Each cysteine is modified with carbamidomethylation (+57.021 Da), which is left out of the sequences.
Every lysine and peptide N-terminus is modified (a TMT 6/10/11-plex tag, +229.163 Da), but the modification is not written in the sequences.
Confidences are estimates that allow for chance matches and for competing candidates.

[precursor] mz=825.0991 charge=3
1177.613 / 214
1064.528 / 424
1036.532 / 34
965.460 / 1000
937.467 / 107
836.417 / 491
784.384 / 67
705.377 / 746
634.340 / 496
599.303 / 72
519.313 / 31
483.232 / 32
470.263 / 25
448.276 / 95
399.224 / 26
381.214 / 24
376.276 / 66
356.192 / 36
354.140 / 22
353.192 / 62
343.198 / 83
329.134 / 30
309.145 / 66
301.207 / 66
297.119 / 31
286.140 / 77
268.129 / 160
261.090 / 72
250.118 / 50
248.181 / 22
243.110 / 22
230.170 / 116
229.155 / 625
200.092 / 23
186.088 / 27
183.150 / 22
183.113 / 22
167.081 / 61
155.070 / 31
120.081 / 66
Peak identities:
229.155,y2+
343.198,y3+
301.207,b1+
448.276,b2+
519.313,b3+
634.340,b4+
705.377,b5+
836.417,b6+
965.460,b7+
1064.528,b8+
1177.613,b9+
937.467,a7+
1036.532,a8+
186.088,NA internal
243.110,NAG internal
261.090,ME internal
268.129,PST-H2O internal
286.140,PST internal
356.192,NAGL internal
399.224,IPST internal
470.263,PSTLA internal
599.303,PSTLAE internal
120.081,imm F
230.170,tag ion
Call: AFADAMEVIPSTLAENAGLNPI 99%
Theoretical neutral mass: 2472.2773 Da
Mass error: -0.7 ppm
Intensity explained: 89%
Bond coverage: 11 of 21
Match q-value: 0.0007
From protein: T-complex protein 1 subunit delta (CCT4, P50991)
Species: Homo sapiens
Termini: one end was not made by the enzyme
Order taken from the database: P10-L19, P21-I22

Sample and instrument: Species: Homo sapiens. Sample details: material: lung tissue; clinical group: never-smoker lung adenocarcinoma without EGFR or ALK alteration; extract: tryptic peptides, high-pH reversed-phase fraction, global proteome; fraction: 19. Digestion of the proteins employed trypsin. For these measurements the instrument was Q Exactive and fragmentation was done by HCD.